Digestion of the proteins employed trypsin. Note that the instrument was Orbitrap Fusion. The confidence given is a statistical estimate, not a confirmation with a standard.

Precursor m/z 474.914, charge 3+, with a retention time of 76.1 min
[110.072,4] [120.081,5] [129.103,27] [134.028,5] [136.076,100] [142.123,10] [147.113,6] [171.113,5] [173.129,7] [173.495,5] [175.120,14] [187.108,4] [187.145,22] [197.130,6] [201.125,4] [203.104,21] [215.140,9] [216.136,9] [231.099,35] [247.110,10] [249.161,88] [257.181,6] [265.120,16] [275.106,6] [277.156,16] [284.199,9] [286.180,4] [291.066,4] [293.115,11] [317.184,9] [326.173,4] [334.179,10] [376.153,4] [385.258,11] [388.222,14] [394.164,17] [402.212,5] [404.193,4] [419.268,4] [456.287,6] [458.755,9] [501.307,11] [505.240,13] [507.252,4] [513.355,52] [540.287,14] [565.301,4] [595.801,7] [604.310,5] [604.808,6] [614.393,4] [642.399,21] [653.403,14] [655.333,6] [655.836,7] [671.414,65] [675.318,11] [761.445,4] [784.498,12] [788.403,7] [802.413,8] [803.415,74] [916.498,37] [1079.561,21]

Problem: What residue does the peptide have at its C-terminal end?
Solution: Lysine [K].

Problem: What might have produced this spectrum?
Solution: ITEYLC[Carboxymethyl]EPLRK [99%]

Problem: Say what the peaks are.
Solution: Imm-Y = 136.076; y6+ = 803.415; y4+ = 513.355; y7+ = 916.498; internal TE = 231.099; y1-H2O+ = 129.103; a2+ = 187.145; y5+ = 642.399; y8+ = 1079.561; internal TE-CO = 203.104; internal TEY = 394.164; internal EY-CO = 265.120; y8++ = 540.287; internal EY = 293.115; b2+ = 215.140; y7++ = 458.755; y9-H2O++ = 595.801; y10++ 13C = 655.836; y4++ = 257.181; internal LC[Carboxymethyl] = 275.106; y10++ = 655.333; y1+ = 147.113; b2-H2O+ = 197.130; y9++ = 604.808; y6++ = 402.212; internal C[Carboxymethyl]E = 291.066; b4+ = 507.252; b3-H2O+ = 326.173; internal TEY-H2O = 376.153
Probable second peptide in the scan: YLGLPGSLK (2+), giving b2+ = 277.156; b3+ = 334.179; y5+ = 501.307; y6+ = 614.393; y7+ = 671.414; y8+ = 784.498